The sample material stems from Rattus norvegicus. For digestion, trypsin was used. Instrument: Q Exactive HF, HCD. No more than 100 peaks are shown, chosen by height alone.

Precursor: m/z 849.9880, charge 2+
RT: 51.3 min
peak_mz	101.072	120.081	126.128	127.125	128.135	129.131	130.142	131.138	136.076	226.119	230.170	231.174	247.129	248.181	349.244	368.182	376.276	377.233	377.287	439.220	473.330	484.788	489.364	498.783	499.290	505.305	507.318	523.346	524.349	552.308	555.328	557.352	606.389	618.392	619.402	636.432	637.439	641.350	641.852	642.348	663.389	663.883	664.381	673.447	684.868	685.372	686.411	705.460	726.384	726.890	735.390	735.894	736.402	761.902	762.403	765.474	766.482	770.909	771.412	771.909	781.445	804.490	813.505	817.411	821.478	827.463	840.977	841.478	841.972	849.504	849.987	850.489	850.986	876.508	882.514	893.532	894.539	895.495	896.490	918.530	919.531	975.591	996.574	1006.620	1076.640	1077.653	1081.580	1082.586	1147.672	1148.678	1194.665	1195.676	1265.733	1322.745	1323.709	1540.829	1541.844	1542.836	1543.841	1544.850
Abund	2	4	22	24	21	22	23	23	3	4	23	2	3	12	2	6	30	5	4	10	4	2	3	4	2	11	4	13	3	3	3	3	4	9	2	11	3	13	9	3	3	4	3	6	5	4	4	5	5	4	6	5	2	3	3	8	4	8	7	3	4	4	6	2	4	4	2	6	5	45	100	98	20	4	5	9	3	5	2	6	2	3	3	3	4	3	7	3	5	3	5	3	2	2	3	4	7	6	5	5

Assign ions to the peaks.
376.276 is y1 +K(tmt), 804.490 is y4 +WLE, 918.530 is y5 +N, 1322.745 is y8 +QLY, 505.305 is b2 +(tmt)-FQ, 618.392 is b3 +L, 781.445 is b4 +Y, 895.495 is b5 +N, 1081.580 is b6 +W, 1194.665 is b7 +L, 1323.709 is b8 +E, 349.244 is a1, 840.977 is parent-H2O 2+, 841.478 is parent-NH3 2+, 101.072 is Imm-Q, 120.081 is Imm-F, 136.076 is Imm-Y, 230.170 is tag ion, 126.128 is reporter, 127.125 is reporter, 128.135 is reporter, 129.131 is reporter, 130.142 is reporter, 131.138 is reporter, 231.174 is tag ion isotope, 841.972 is parent-NH3 2+ isotope, 919.531 is y5 isotope, 1082.586 is b6 isotope, 1195.676 is b7 isotope

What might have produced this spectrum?
(tmt)-FQLYNWLEK(tmt), 99%

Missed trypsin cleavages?
None were missed.